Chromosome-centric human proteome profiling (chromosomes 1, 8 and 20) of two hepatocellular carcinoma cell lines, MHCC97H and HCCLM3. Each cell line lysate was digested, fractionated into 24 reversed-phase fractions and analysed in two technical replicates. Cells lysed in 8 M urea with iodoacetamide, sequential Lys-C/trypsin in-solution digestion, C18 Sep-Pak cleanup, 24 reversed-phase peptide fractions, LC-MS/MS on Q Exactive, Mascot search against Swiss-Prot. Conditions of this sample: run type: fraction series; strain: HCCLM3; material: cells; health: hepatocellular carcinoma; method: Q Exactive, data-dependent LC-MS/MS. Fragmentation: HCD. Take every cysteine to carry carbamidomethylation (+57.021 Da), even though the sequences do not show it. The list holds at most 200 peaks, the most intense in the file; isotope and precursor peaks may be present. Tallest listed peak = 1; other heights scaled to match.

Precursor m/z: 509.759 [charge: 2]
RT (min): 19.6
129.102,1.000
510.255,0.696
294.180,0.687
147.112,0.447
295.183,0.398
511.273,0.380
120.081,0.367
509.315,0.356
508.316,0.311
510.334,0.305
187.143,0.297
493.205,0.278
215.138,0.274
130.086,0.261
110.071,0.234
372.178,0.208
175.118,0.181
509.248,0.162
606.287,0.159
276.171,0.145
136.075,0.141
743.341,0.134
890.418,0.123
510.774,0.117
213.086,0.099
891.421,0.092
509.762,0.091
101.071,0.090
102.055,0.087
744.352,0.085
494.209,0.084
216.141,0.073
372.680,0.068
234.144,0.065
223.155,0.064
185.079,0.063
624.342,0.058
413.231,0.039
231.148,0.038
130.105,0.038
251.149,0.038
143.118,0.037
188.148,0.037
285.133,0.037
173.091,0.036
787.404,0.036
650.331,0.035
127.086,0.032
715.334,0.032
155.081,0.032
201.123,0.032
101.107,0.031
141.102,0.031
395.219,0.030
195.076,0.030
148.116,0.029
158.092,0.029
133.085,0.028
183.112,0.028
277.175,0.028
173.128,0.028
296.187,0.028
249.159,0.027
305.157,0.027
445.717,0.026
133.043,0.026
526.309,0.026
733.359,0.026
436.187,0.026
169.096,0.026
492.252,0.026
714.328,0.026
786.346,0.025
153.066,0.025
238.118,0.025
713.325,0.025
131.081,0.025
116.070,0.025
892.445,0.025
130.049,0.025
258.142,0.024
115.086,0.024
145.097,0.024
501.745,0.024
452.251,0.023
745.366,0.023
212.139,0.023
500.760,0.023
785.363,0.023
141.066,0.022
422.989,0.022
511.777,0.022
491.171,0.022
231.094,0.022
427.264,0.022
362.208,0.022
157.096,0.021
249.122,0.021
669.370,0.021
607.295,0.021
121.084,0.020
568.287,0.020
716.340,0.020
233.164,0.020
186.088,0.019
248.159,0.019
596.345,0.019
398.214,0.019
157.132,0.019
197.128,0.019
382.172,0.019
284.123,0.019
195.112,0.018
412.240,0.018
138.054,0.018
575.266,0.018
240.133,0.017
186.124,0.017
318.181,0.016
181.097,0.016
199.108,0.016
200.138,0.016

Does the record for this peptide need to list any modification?
None.

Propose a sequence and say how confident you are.
KFHIGCEK, 99%

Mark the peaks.
129.102 = y1-H2O, 147.112 = y1, 120.081 = imm(F), 493.205 = y4, 130.086 = y1-NH3, 110.071 = imm(H), 372.178 = y6²⁺, 606.287 = y5, 276.171 = b2, 743.341 = y6, 890.418 = y7, 891.421 = y7 isotope, 509.762 = p²⁺, 102.055 = imm(E), 494.209 = y4 isotope, 372.680 = y6²⁺ isotope, 413.231 = b3, 130.105 = y1-H2O isotope, 101.107 = a1, 395.219 = b3-H2O, 148.116 = y1 isotope, 277.175 = b2 isotope, 445.717 = y7²⁺, 133.043 = imm(C(cam)), 526.309 = b4, 436.187 = y3, 258.142 = y2-H2O, 500.760 = p-H2O²⁺, 607.295 = y5 isotope, 121.084 = imm(F) isotope

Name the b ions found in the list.
b2, b3 and b4.

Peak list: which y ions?
y1, y3, y4, y5, y6 and y7.

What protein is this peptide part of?
Ubiquitin carboxyl-terminal hydrolase 9X (USP9X, Q93008), residues 1446 to 1453.